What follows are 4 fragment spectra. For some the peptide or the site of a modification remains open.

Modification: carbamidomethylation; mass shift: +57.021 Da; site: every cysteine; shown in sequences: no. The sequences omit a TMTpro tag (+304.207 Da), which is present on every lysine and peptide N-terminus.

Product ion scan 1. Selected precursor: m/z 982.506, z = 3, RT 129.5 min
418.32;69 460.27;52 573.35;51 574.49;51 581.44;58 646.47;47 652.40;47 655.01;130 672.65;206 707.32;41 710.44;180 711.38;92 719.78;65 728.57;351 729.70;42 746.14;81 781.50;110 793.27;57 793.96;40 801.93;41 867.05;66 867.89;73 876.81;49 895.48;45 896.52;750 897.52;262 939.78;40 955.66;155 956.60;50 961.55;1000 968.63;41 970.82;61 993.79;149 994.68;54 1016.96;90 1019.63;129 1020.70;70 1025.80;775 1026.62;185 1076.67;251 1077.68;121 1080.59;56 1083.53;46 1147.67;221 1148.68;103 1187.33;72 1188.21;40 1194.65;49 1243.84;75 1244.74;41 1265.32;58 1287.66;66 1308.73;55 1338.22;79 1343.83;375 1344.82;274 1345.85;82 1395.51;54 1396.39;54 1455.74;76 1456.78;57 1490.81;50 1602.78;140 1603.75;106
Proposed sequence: IYAEDPSNNFM[Oxidation]PVAGPLVHLSTPR
How sure: almost certain
Assignments:
418.32;69[b1] 460.27;52[y4] 573.35;51[y5] 574.49;51[?] 581.44;58[b2] 646.47;47[?] 652.40;47[b3] 655.01;130[b9++] 672.65;206[y13++] 707.32;41[?] 710.44;180[y6] 711.38;92[y6 isotope] 719.78;65[?] 728.57;351[b10++] 729.70;42[?] 746.14;81[y14++] 781.50;110[b4] 793.27;57[?] 793.96;40[?] 801.93;41[?] 867.05;66[?] 867.89;73[?] 876.81;49[?] 895.48;45[?] 896.52;750[b5] 897.52;262[b5 isotope] 939.78;40[?] 955.66;155[?] 956.60;50[?] 961.55;1000[?] 968.63;41[?] 970.82;61[?] 993.79;149[?] 994.68;54[?] 1016.96;90[?] 1019.63;129[y9] 1020.70;70[y9 isotope] 1025.80;775[y19++] 1026.62;185[?] 1076.67;251[y10] 1077.68;121[y10 isotope] 1080.59;56[b7] 1083.53;46[?] 1147.67;221[y11] 1148.68;103[y11 isotope] 1187.33;72[b19++] 1188.21;40[?] 1194.65;49[b8] 1243.84;75[b20++] 1244.74;41[?] 1265.32;58[?] 1287.66;66[?] 1308.73;55[b9] 1338.22;79[?] 1343.83;375[y13] 1344.82;274[y13 isotope] 1345.85;82[?] 1395.51;54[?] 1396.39;54[?] 1455.74;76[b10] 1456.78;57[b10 isotope] 1490.81;50[y14] 1602.78;140[b11] 1603.75;106[b11 isotope]

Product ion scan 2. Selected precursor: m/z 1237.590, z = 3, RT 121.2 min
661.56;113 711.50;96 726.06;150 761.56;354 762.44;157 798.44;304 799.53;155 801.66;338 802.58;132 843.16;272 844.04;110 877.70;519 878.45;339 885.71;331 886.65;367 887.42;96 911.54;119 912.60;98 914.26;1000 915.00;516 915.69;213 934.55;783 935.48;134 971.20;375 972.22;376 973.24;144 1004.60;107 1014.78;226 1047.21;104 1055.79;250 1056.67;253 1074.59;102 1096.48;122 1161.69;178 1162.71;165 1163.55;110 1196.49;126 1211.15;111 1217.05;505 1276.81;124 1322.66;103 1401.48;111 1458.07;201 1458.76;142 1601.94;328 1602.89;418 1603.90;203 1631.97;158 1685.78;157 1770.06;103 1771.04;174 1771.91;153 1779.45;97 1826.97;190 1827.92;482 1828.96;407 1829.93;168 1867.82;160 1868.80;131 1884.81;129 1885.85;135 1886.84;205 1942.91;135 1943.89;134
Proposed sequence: NSM[Oxidation]HVDMADEAYSIGPAPSQQSYLSMEK
How sure: more likely than not
Could also be: NSMHVDM[Oxidation]ADEAYSIGPAPSQQSYLSMEK, less likely
Assignments, taking the likeliest candidate:
661.56;113[b9++] 711.50;96[y3] 726.06;150[b10++] 761.56;354[b11++] 762.44;157[?] 798.44;304[y4] 799.53;155[y4 isotope] 801.66;338[y11++] 802.58;132[?] 843.16;272[b12++] 844.04;110[?] 877.70;519[?] 878.45;339[?] 885.71;331[y13++] 886.65;367[b13++] 887.42;96[?] 911.54;119[y5] 912.60;98[?] 914.26;1000[y14++] 915.00;516[?] 915.69;213[?] 934.55;783[?] 935.48;134[?] 971.20;375[?] 972.22;376[?] 973.24;144[?] 1004.60;107[b6] 1014.78;226[?] 1047.21;104[?] 1055.79;250[b17++] 1056.67;253[?] 1074.59;102[y6] 1096.48;122[?] 1161.69;178[y7] 1162.71;165[y7 isotope] 1163.55;110[?] 1196.49;126[?] 1211.15;111[?] 1217.05;505[?] 1276.81;124[?] 1322.66;103[?] 1401.48;111[?] 1458.07;201[?] 1458.76;142[?] 1601.94;328[y11] 1602.89;418[?] 1603.90;203[?] 1631.97;158[?] 1685.78;157[?] 1770.06;103[y13] 1771.04;174[?] 1771.91;153[?] 1779.45;97[?] 1826.97;190[y14] 1827.92;482[?] 1828.96;407[?] 1829.93;168[?] 1867.82;160[?] 1868.80;131[?] 1884.81;129[b14] 1885.85;135[b14 isotope] 1886.84;205[?] 1942.91;135[?] 1943.89;134[?]

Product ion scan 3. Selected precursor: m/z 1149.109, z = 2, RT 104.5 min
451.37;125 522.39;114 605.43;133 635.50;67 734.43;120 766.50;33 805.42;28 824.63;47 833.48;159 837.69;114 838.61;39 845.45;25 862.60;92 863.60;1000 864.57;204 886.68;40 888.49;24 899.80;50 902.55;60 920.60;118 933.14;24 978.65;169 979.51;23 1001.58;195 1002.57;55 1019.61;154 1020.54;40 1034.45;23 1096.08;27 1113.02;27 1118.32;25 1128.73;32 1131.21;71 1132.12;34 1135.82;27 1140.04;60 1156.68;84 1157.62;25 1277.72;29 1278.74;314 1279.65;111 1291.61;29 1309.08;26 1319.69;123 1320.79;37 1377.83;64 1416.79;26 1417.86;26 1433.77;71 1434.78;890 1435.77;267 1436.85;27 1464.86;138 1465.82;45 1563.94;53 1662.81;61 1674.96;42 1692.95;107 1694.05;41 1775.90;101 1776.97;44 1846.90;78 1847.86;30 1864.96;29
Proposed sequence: QGDEVSVHYDPMIAK
How sure: almost certain
Assignments:
451.37;125[y1] 522.39;114[y2] 605.43;133[b3] 635.50;67[y3] 734.43;120[b4] 766.50;33[y4] 805.42;28[a5] 824.63;47[?] 833.48;159[b5] 837.69;114[?] 838.61;39[?] 845.45;25[?] 862.60;92[?] 863.60;1000[y5] 864.57;204[y5 isotope] 886.68;40[?] 888.49;24[b13++] 899.80;50[?] 902.55;60[b6-H2O] 920.60;118[b6] 933.14;24[y14++] 978.65;169[y6] 979.51;23[y6 isotope] 1001.58;195[b7-H2O] 1002.57;55[?] 1019.61;154[b7] 1020.54;40[b7 isotope] 1034.45;23[?] 1096.08;27[?] 1113.02;27[?] 1118.32;25[?] 1128.73;32[a8] 1131.21;71[?] 1132.12;34[?] 1135.82;27[?] 1140.04;60[?] 1156.68;84[b8] 1157.62;25[b8 isotope] 1277.72;29[?] 1278.74;314[y8] 1279.65;111[y8 isotope] 1291.61;29[?] 1309.08;26[?] 1319.69;123[b9] 1320.79;37[b9 isotope] 1377.83;64[y9] 1416.79;26[b10-H2O] 1417.86;26[?] 1433.77;71[?] 1434.78;890[b10] 1435.77;267[b10 isotope] 1436.85;27[?] 1464.86;138[y10] 1465.82;45[y10 isotope] 1563.94;53[y11] 1662.81;61[b12] 1674.96;42[y12-H2O] 1692.95;107[y12] 1694.05;41[y12 isotope] 1775.90;101[b13] 1776.97;44[b13 isotope] 1846.90;78[?] 1847.86;30[?] 1864.96;29[y14]

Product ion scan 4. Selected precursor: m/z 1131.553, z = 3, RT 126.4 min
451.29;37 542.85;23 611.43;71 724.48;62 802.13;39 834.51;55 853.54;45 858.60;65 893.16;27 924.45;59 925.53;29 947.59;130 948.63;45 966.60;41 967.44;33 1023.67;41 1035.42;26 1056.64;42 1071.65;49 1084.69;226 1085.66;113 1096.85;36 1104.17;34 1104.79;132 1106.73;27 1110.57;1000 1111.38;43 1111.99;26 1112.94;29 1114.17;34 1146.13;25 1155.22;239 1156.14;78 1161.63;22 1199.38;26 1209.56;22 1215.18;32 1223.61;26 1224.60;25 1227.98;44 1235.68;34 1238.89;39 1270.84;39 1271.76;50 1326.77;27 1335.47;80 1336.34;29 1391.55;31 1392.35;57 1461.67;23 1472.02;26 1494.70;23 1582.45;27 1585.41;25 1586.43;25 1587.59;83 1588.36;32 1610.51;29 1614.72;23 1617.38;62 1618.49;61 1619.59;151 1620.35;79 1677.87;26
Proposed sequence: TSAAQAIHPGCGFLSENM[Oxidation]EFAELCK
How sure: almost certain
Assignments:
451.29;37[y1] 542.85;23[b8++] 611.43;71[y2] 724.48;62[y3] 802.13;39[b13++] 834.51;55[b6] 853.54;45[y4] 858.60;65[b14++] 893.16;27[?] 924.45;59[?] 925.53;29[?] 947.59;130[b7] 948.63;45[b7 isotope] 966.60;41[b16++] 967.44;33[?] 1023.67;41[b17++] 1035.42;26[?] 1056.64;42[a8] 1071.65;49[y6] 1084.69;226[b8] 1085.66;113[b8 isotope] 1096.85;36[?] 1104.17;34[?] 1104.79;132[?] 1106.73;27[y16++] 1110.57;1000[?] 1111.38;43[?] 1111.99;26[?] 1112.94;29[?] 1114.17;34[?] 1146.13;25[?] 1155.22;239[y17++] 1156.14;78[?] 1161.63;22[b19++] 1199.38;26[?] 1209.56;22[?] 1215.18;32[?] 1223.61;26[y18++] 1224.60;25[?] 1227.98;44[?] 1235.68;34[?] 1238.89;39[?] 1270.84;39[b21++] 1271.76;50[?] 1326.77;27[?] 1335.47;80[b22++] 1336.34;29[?] 1391.55;31[?] 1392.35;57[?] 1461.67;23[y9] 1472.02;26[?] 1494.70;23[?] 1582.45;27[?] 1585.41;25[?] 1586.43;25[?] 1587.59;83[?] 1588.36;32[?] 1610.51;29[?] 1614.72;23[?] 1617.38;62[?] 1618.49;61[?] 1619.59;151[?] 1620.35;79[?] 1677.87;26[y11]

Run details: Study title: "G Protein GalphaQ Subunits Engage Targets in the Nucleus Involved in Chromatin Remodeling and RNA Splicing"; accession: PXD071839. The sample analysed here came from Homo sapiens. Sample conditions: strain: HEK293A; material: cells; extract: streptavidin pulldown of biotinylated proteins; multiplexed conditions: Galphaq(Q209L)-TurboID, Galphaq(wild type)-TurboID, TurboID-CaaX control. The protein sample was treated with trypsin for digestion. Instrument and fragmentation method: Orbitrap Fusion, CID. Fragment masses are of low resolution, good to about 0.5 m/z.